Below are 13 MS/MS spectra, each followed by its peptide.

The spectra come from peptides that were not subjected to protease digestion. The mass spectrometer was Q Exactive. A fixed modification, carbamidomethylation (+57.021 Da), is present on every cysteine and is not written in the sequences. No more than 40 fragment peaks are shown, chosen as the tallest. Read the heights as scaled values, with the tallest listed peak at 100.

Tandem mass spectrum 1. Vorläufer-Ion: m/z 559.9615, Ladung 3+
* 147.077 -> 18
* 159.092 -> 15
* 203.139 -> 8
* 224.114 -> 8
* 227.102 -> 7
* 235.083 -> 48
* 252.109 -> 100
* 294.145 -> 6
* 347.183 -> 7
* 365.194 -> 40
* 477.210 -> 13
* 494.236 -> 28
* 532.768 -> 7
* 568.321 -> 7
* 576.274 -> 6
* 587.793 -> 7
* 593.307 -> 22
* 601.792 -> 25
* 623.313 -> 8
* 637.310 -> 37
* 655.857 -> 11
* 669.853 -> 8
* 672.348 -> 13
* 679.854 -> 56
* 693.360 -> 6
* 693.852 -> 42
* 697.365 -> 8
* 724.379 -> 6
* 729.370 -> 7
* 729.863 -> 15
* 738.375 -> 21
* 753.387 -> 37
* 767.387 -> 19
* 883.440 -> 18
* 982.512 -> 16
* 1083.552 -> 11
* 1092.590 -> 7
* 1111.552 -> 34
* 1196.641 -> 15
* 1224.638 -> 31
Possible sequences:
#1 NHIEVWERPLSNLA | 0.90
Molecular formula: C75H116N22O22 | Protein's organism: Mus musculus | Observed mass: 1676.863 Da
Annotated peaks:
- 159.09: imm W
- 203.14: y2
- 224.11: a2
- 235.08: b2-NH3
- 252.11: b2
- 347.18: b3-H2O
- 365.19: b3
- 477.21: b4-NH3
- 494.24: b4
- 532.77: b8(2+)
- 576.27: b5-NH3
- 593.31: b5
- 672.35: b11-H2O(2+)
- 729.37: b12-H2O(2+)
- 729.86: b12-NH3(2+)
- 738.38: b12(2+)

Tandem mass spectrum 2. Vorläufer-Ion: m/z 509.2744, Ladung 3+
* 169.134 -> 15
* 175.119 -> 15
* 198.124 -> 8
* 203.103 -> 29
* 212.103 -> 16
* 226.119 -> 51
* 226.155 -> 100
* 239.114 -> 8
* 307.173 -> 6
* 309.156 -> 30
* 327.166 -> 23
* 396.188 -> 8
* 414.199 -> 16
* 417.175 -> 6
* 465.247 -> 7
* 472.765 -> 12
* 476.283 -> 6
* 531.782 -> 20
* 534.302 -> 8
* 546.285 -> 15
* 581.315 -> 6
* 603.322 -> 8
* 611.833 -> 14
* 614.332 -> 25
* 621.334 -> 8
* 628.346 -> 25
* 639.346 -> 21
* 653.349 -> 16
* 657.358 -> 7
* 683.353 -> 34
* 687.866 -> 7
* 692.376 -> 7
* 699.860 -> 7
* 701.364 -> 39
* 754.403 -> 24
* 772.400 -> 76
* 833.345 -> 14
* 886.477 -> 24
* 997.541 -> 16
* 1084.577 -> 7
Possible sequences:
#1 SGPKPFSAPKPQTSP | 0.99
Molecular formula: C69H108N18O21 | Protein's organism: Mus musculus | Observed mass: 1524.801 Da
Annotated peaks:
- 198.12: internal-PQ-CO
- 203.10: y2
- 226.12: internal-PQ
- 226.16: internal-PK
- 309.16: internal-PQT-H2O
- 327.17: internal-PQT
- 414.20: y4-H2O
- 603.32: b12-NH3(2+)
- 611.83: b12(2+)
- 614.33: b6
- 628.35: internal-PKPFSA
- 639.35: y6-H2O
- 653.35: b13-H2O(2+)
- 657.36: y6
- 683.35: b7-H2O
- 701.36: b7
- 772.40: b8
- 997.54: b10

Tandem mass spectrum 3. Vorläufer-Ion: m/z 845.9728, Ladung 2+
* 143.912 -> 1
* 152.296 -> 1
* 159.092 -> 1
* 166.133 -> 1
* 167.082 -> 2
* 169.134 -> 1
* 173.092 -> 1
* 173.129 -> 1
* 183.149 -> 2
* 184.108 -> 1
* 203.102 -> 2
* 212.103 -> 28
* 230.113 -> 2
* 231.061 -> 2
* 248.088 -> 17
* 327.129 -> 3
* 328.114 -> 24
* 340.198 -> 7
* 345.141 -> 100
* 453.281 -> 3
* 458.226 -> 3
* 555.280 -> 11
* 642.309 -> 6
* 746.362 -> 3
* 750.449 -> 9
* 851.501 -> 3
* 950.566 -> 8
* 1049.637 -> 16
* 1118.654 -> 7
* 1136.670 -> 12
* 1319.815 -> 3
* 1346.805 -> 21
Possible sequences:
#1 LPNKPTVTVVSPLPND | 0.99
Molecular formula: C76H127N19O24 | Protein's organism: Mus musculus | Observed mass: 1689.931 Da
Annotated peaks:
- 183.15: a2
- 184.11: internal-PN-CO
- 212.10: internal-PN
- 231.06: y2-NH3
- 248.09: y2
- 327.13: y3-H2O
- 328.11: y3-NH3
- 340.20: internal-PNK
- 345.14: y3
- 453.28: b4
- 458.23: y4
- 555.28: y5
- 642.31: y6
- 750.45: b7
- 851.50: b8
- 950.57: b9
- 1049.64: b10
- 1118.65: b11-H2O
- 1136.67: b11
- 1346.81: b13

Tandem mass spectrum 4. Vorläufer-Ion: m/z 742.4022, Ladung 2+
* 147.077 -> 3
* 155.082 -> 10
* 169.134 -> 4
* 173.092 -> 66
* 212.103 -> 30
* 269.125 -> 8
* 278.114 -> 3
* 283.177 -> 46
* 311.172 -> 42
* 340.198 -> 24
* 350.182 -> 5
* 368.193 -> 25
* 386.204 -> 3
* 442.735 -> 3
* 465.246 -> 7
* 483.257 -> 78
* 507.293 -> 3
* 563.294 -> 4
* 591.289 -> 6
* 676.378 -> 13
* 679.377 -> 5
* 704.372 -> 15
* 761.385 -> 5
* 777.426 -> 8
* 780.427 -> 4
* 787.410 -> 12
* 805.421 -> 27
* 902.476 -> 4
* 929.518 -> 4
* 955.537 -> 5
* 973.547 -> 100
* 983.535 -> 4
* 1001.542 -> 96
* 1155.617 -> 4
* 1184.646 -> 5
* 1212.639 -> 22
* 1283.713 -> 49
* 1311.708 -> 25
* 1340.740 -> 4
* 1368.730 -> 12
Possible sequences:
#1 ERASFITPVPGGVGP | 0.99
Molecular formula: C67H106N18O20 | Protein's organism: Mus musculus | Observed mass: 1482.790 Da
Annotated peaks:
- 155.08: y2-H2O
- 173.09: y2
- 212.10: internal-PGG
- 269.13: b2-NH3
- 311.17: y4-H2O
- 368.19: internal-PGGVG
- 386.20: y5
- 442.74: b8-H2O(2+)
- 483.26: y6
- 507.29: internal-PVPGGV
- 563.29: a5
- 591.29: b5
- 676.38: a6
- 679.38: y8
- 704.37: b6
- 777.43: a7
- 780.43: y9
- 787.41: b7-H2O
- 805.42: b7
- 902.48: b8
- 973.55: a9
- 983.54: b9-H2O
- 1001.54: b9
- 1155.62: b11
- 1184.65: a12
- 1212.64: b12
- 1283.71: a13
- 1311.71: b13
- 1340.74: a14
- 1368.73: b14

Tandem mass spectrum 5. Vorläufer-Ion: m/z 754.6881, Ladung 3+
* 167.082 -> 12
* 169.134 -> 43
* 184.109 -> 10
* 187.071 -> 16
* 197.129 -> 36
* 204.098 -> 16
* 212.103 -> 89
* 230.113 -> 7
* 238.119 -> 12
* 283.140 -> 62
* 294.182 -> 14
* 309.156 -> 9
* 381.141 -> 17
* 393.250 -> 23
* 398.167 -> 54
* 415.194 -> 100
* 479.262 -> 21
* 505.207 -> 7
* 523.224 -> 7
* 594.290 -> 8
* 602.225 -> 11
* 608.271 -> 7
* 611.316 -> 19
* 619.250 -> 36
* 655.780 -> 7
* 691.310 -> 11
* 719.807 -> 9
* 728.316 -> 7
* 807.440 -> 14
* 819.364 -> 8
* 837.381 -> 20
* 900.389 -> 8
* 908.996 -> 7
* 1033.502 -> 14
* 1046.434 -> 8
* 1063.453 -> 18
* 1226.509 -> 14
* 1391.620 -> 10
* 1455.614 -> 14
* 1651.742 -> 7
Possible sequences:
#1 DGKGM(ox)NPPSYYTQPVPVPNAN | 0.90
Molecular formula: C99H148N26O33S | Protein's organism: Mus musculus | Observed mass: 2261.042 Da
Annotated peaks:
- 169.13: internal-PV-CO
- 184.11: internal-NP-CO
- 187.07: y2-NH3
- 197.13: internal-PV
- 204.10: y2
- 212.10: internal-NP
- 230.11: internal-TQ
- 283.14: b3-H2O
- 294.18: internal-PVP
- 309.16: internal-NPP
- 393.25: internal-PVPV
- 398.17: y4-NH3
- 415.19: y4
- 479.26: internal-PVPNA
- 505.21: b5
- 523.22: b10-H2O(2+)
- 594.29: y6-NH3
- 602.23: b6-NH3
- 608.27: internal-PPSYY
- 611.32: y6
- 619.25: b6
- 719.81: b13-NH3(2+)
- 728.32: b13(2+)
- 807.44: y8
- 900.39: b9
- 1046.43: b10-NH3
- 1063.45: b10
- 1226.51: b11
- 1391.62: b13-CH4SO
- 1455.61: b13
- 1651.74: b15

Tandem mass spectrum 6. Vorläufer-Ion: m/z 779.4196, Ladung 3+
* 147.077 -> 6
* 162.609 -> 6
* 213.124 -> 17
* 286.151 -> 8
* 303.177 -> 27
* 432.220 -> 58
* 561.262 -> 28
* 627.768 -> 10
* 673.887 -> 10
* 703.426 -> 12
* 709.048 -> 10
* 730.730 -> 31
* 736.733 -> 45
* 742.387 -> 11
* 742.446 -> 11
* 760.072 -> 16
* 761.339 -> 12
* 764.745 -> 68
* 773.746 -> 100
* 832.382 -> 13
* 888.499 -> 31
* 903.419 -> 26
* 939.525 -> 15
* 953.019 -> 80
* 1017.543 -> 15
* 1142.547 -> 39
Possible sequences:
#1 (ac)-AVAGAKRRAVATPAAAAAEEERQ | 0.90
Molecular formula: C97H166N34O33 | Protein's organism: Mus musculus | Observed mass: 2335.237 Da
Annotated peaks:
- 147.08: y1
- 213.12: b2
- 286.15: y2-NH3
- 303.18: y2
- 432.22: y3
- 561.26: y4
- 761.34: y6
- 773.75: prec-NH3(3+)
- 832.38: y7
- 888.50: b19(2+)
- 903.42: y8
- 953.02: b20(2+)
- 1017.54: b21(2+)
- 1142.55: y11

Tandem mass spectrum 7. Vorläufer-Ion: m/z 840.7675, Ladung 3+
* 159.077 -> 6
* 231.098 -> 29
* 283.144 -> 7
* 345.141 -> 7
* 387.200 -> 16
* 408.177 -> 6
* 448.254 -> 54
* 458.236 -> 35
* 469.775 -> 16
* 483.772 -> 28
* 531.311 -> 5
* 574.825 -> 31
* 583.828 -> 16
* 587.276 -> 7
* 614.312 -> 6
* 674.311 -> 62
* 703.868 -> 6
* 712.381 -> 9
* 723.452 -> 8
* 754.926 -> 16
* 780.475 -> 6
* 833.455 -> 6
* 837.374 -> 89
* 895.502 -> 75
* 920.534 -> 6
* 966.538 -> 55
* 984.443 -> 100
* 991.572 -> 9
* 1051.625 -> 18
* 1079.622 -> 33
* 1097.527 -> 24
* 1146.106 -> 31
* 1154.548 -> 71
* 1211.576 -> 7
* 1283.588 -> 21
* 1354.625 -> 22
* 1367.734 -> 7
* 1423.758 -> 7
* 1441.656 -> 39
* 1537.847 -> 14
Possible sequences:
#1 PVRTVGLGDAISAEGLFYSEARPD | 0.99
Molecular formula: C111H174N30O37 | Protein's organism: Mus musculus | Observed mass: 2519.281 Da
Annotated peaks:
- 159.08: internal-SA
- 231.10: y2
- 345.14: internal-SAEG
- 387.20: y3
- 448.25: b9(2+)
- 458.24: y4
- 483.77: b10(2+)
- 531.31: b11-H2O(2+)
- 574.83: b12-H2O(2+)
- 583.83: b12(2+)
- 587.28: y5
- 674.31: y6
- 703.87: b15-NH3(2+)
- 712.38: b15(2+)
- 723.45: b7
- 780.48: b8
- 833.46: b17-H2O(2+)
- 837.37: y7
- 895.50: b9
- 966.54: b10
- 984.44: y8
- 1051.63: a11
- 1079.62: b11
- 1097.53: y9
- 1154.55: y10
- 1283.59: y11
- 1354.63: y12
- 1423.76: b15
- 1441.66: y13

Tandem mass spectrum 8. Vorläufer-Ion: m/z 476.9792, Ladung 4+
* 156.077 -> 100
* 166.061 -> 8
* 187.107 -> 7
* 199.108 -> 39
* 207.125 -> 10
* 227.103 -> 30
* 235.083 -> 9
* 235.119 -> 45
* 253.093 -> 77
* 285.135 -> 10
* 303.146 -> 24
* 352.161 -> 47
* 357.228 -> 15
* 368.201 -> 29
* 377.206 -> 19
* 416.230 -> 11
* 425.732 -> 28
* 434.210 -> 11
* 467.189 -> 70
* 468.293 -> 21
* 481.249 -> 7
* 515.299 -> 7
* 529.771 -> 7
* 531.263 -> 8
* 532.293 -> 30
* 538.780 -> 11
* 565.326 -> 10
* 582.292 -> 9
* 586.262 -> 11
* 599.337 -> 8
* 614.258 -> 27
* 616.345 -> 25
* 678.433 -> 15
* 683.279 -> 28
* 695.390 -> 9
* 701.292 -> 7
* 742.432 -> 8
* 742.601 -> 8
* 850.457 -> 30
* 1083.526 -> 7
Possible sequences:
#1 DHVDFSQPEPHTVLFH | 0.99
Molecular formula: C87H121N23O26 | Protein's organism: Mus musculus | Observed mass: 1903.888 Da
Annotated peaks:
- 156.08: y1
- 199.11: internal-PE-CO
- 207.13: internal-PH-CO
- 227.10: internal-PE
- 235.08: b2-H2O
- 235.12: internal-PH
- 253.09: b2
- 285.14: y2-H2O
- 303.15: y2
- 352.16: b3
- 368.20: y6-H2O(2+)
- 377.21: y6(2+)
- 416.23: y3
- 425.73: y7(2+)
- 467.19: b4
- 481.25: y8-H2O(2+)
- 515.30: y4
- 529.77: y9-H2O(2+)
- 538.78: y9(2+)
- 586.26: a5
- 614.26: b5
- 616.35: y5
- 683.28: b6-H2O
- 695.39: internal-PHTVLF
- 701.29: b6
- 850.46: y7

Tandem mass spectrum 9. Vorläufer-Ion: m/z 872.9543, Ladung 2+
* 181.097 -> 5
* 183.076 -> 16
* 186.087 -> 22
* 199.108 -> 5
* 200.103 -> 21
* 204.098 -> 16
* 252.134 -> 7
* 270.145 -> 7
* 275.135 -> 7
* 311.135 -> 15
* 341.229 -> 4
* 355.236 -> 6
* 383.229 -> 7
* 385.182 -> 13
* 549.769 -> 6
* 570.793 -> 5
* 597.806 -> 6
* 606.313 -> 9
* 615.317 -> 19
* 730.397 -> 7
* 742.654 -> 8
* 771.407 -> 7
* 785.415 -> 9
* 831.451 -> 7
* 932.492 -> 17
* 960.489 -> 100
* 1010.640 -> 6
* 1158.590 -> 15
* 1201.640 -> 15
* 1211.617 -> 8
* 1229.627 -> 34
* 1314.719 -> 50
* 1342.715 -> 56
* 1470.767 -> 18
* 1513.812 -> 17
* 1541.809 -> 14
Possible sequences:
#1 IARQNFTEPTAIQAQG | 0.99
Molecular formula: C75H121N23O25 | Observed mass: 1743.894 Da
Annotated peaks:
- 181.10: internal-PT-H2O
- 186.09: y2-H2O
- 199.11: internal-PT
- 200.10: internal-QA
- 204.10: y2
- 252.13: internal-PTA-H2O
- 270.15: internal-PTA
- 275.14: y3
- 341.23: b3
- 383.23: internal-PTAI
- 385.18: y4-H2O
- 570.79: b10-H2O(2+)
- 606.31: b11-H2O(2+)
- 615.32: b11(2+)
- 730.40: b6
- 771.41: b14(2+)
- 785.42: y8
- 831.45: b7
- 932.49: a8
- 960.49: b8
- 1158.59: b10
- 1211.62: b11-H2O
- 1229.63: b11
- 1314.72: a12
- 1342.72: b12
- 1470.77: b13
- 1513.81: a14
- 1541.81: b14

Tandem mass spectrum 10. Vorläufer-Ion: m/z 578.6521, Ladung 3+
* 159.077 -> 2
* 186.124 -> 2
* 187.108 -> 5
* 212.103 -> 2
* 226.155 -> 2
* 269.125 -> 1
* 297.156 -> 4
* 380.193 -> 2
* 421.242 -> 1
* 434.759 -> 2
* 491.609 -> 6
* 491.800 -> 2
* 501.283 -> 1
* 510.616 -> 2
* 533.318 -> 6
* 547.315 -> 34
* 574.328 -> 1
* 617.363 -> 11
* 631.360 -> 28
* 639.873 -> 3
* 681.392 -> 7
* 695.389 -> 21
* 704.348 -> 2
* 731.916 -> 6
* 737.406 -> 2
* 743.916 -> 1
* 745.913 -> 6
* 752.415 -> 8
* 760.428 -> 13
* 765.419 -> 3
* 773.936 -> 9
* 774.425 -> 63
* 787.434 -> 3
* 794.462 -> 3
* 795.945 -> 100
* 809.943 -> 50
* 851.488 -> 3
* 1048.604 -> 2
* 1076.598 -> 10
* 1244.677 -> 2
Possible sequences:
#1 TNLRRVAGPQPAQTGAP | 0.90
Molecular formula: C73H124N26O23 | Observed mass: 1732.934 Da
Annotated peaks:
- 159.08: internal-TG
- 187.11: y2
- 297.16: internal-QPA
- 380.19: internal-GPQP
- 434.76: b8(2+)
- 547.32: b10(2+)
- 631.36: b12(2+)
- 695.39: b13(2+)
- 737.41: b14-NH3(2+)
- 745.91: b14(2+)
- 765.42: b15-H2O(2+)
- 774.43: b15(2+)
- 794.46: b7-NH3
- 809.94: b16(2+)
- 851.49: b8-NH3
- 1076.60: b10-NH3
- 1244.68: b12-NH3

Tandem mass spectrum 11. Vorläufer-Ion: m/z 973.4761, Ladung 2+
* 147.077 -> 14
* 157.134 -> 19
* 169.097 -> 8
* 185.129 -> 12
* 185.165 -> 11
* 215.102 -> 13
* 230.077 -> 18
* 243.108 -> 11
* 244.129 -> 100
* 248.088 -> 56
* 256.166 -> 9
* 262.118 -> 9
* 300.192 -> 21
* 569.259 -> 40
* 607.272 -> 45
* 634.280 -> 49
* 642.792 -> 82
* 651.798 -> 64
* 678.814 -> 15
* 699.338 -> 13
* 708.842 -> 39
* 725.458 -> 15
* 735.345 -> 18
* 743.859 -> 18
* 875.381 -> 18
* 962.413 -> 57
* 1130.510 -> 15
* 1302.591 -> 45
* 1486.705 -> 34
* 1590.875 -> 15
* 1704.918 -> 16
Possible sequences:
#1 FNNQAYHSPATALAIVDN | 0.90
Molecular formula: C86H128N24O28 | Protein's organism: Mus musculus | Observed mass: 1944.938 Da
Annotated peaks:
- 157.13: internal-AL-CO
- 169.10: internal-PA
- 185.13: internal-AL
- 215.10: internal-VD
- 230.08: y2-H2O
- 243.11: internal-NQ
- 244.13: internal-ATA
- 248.09: y2
- 256.17: internal-ALA
- 262.12: b2
- 607.27: b11-H2O(2+)
- 642.79: b12-H2O(2+)
- 651.80: b12(2+)
- 699.34: b13-H2O(2+)
- 735.35: b14-NH3(2+)
- 743.86: b14(2+)
- 875.38: b7
- 962.41: b8
- 1130.51: b10
- 1302.59: b12
- 1486.71: b14

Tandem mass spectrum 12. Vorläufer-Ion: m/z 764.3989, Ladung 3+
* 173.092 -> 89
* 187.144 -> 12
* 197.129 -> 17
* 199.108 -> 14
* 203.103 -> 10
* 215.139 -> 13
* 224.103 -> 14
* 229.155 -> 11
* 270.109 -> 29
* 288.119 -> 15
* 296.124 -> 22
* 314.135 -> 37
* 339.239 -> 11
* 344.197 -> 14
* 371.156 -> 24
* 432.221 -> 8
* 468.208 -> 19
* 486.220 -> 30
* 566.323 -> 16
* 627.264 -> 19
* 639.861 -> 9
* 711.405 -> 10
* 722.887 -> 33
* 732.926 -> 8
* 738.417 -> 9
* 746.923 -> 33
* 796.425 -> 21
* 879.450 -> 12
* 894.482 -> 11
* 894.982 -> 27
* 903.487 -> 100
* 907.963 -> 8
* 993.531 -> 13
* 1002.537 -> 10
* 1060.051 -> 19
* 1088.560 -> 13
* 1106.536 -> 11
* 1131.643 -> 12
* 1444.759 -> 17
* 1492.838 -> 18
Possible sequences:
#1 ITFPLKQQRHTAAPTDPTDGP | 0.90
Molecular formula: C101H159N29O32 | Protein's organism: Mus musculus | Observed mass: 2290.175 Da
Annotated peaks:
- 173.09: y2
- 187.14: a2
- 197.13: b2-H2O
- 199.11: internal-PT
- 215.14: b2
- 270.11: y3-H2O
- 288.12: y3
- 296.12: internal-PTD-H2O
- 314.14: internal-PTD
- 339.24: internal-PLK
- 344.20: b3-H2O
- 371.16: y4-H2O
- 468.21: y5-H2O
- 486.22: y5
- 627.26: internal-PTDPTD
- 711.41: b12(2+)
- 746.92: b13(2+)
- 894.48: b16-H2O(2+)
- 894.98: b16-NH3(2+)
- 903.49: b16(2+)
- 907.96: y17-H2O(2+)
- 993.53: b18-H2O(2+)
- 1002.54: b18(2+)
- 1060.05: b19(2+)
- 1088.56: b20(2+)
- 1492.84: b13

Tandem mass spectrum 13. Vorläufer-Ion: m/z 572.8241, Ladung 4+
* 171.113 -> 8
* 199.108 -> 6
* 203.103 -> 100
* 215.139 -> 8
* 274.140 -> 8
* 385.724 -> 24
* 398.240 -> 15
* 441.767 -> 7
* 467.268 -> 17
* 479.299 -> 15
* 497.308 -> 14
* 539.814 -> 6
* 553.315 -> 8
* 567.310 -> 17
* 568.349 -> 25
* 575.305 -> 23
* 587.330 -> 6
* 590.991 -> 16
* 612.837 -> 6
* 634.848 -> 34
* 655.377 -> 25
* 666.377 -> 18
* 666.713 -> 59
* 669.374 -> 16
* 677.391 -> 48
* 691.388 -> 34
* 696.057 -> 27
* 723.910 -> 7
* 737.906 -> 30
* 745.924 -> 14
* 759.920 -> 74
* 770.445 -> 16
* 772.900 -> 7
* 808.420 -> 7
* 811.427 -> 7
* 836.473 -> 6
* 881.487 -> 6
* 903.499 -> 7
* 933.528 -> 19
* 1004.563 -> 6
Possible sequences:
#1 TPGGPRIRGNVYIHPTAKVAPS | 0.90
Molecular formula: C102H166N32O28 | Protein's organism: Mus musculus | Observed mass: 2287.267 Da
Annotated peaks:
- 171.11: a2
- 199.11: b2
- 203.10: y2
- 274.14: y3
- 385.72: y8(2+)
- 398.24: internal-PTAK
- 497.31: internal-PTAKV
- 553.32: b11(2+)
- 568.35: internal-PTAKVA
- 634.85: b12(2+)
- 655.38: y7-H2O
- 691.39: b13(2+)
- 696.06: b20(3+)
- 759.92: b14(2+)
- 770.45: y8